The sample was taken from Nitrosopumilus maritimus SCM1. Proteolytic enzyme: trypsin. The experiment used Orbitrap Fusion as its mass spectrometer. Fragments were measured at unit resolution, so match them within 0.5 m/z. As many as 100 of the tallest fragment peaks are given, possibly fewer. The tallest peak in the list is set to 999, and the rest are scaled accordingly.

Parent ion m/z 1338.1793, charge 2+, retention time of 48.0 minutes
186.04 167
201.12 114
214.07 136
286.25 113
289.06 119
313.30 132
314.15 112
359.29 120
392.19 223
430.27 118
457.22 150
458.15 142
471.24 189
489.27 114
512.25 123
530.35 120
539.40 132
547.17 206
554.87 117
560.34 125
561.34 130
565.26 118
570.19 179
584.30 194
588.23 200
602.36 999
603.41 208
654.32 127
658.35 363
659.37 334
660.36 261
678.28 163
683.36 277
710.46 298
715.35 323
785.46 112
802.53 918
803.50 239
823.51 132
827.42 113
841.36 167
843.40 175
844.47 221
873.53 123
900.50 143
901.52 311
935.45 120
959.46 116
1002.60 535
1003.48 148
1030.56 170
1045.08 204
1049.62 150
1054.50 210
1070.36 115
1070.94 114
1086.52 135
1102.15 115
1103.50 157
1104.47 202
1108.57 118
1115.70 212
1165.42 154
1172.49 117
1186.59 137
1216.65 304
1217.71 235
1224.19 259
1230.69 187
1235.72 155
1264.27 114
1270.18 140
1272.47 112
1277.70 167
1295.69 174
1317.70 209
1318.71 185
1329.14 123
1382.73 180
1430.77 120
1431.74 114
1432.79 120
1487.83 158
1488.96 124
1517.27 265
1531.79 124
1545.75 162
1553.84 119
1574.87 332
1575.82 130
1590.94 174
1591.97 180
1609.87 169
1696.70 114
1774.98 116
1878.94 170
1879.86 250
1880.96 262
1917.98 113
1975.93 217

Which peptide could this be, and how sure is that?
VSGGSSIIGDDLSQEDITVSIQDAIR
Confidence: 99%

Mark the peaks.
359.29	y3
602.36	y5
715.35	y6
802.53	y7
901.52	y8
1002.60	y9
1115.70	y10
1230.69	y11
1487.83	y13
1574.87	y14
844.47	y15++
1917.98	y17
959.46	y17++
1216.65	y23++
588.23	b7
873.53	b10
1774.98	b18
584.30	y5-H2O
785.46	y7-NH3
457.22	b6-H2O
683.36	b8-H2O
560.34	a7
1329.14	p-H2O++
603.41	y5 isotope
803.50	y7 isotope
1003.48	y9 isotope
1488.96	y13 isotope
1575.82	y14 isotope

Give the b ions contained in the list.
b7, b10 and b18.

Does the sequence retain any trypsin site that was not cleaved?
None present.